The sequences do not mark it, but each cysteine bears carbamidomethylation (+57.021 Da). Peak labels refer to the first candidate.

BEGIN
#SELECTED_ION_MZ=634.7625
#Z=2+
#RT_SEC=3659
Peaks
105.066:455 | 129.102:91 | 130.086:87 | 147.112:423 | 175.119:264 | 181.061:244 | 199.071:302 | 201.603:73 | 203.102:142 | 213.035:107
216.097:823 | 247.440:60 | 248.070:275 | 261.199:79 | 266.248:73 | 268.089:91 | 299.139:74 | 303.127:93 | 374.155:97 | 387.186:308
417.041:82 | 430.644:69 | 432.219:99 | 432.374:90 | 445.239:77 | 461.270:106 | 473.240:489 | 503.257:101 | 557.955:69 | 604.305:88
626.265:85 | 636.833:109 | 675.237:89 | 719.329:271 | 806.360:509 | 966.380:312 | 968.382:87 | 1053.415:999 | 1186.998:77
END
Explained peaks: {"y9": 1053.42, "b2": 216.10, "y7": 806.36, "y8": 966.38, "b2-NH3": 199.07, "internal SC": 248.07, "y6": 719.33, "y1": 175.12, "y4": 503.26, "y3": 432.22, "b3": 303.13, "y5": 604.31}
Putative peptide: SQSCSDTAQER
Reliability: 99%
PTMs: only the fixed ones; Calculated monoisotopic mass: 1267.5099 Da; Neutral mass: 1267.510 Da; Order not shown by the fragments: S1-Q2, Q9-E10

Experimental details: Organism of origin: Homo sapiens. Conditions of this sample: extract: multidrug inhibitor bead kinase enrichment; method: 2 m monolithic silica-C18 column, Q Exactive. Proteins were digested with trypsin. The peptide ions were fragmented by HCD.